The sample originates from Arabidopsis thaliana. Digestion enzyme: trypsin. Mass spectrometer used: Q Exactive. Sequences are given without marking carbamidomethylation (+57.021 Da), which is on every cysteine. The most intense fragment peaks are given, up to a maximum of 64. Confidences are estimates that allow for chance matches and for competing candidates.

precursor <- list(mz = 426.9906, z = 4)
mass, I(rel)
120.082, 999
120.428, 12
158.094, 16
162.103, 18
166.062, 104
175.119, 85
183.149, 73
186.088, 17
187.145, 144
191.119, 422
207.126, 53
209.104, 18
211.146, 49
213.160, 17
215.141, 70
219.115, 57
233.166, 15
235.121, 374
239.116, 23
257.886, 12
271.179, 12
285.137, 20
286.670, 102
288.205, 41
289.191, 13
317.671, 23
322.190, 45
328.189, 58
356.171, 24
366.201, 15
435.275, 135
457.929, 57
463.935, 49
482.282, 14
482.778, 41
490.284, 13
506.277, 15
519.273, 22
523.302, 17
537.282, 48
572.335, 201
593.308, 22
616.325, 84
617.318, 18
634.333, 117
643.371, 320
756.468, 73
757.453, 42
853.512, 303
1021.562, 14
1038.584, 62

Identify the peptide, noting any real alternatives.
AFPHTLGQPLAHFLR
Reliability: almost certain
Other candidates: none

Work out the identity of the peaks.
120.08 imm F
191.12 a2
235.12 internal PH
643.37 y5
853.51 y7
572.34 y4
187.15 internal TL-CO
435.28 y3
634.33 internal PHTLGQ
286.67 y4^2+
175.12 y1
183.15 internal PL-CO
215.14 internal TL
1038.58 y9
219.12 b2
207.13 internal PH-CO
463.94 y12^3+
211.15 internal PL
322.19 y5^2+
288.21 y2
482.78 y8-NH3^2+
239.12 internal HT
285.14 internal HF
209.10 internal AH
186.09 internal GQ
158.09 y1-NH3
506.28 internal PHTLG
1021.56 y9-NH3
271.18 y2-NH3

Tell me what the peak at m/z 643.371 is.
The ion y5 accounts for m/z 643.371: the last 5 residues (AHFLR), charge 1+.

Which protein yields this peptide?
Pyrophosphate--fructose 6-phosphate 1-phosphotransferase subunit alpha 1 (PFP-ALPHA1, Q9SYP2), residues 56 to 70; it is shared, with other genes numbering 2.

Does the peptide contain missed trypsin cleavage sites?
It has none.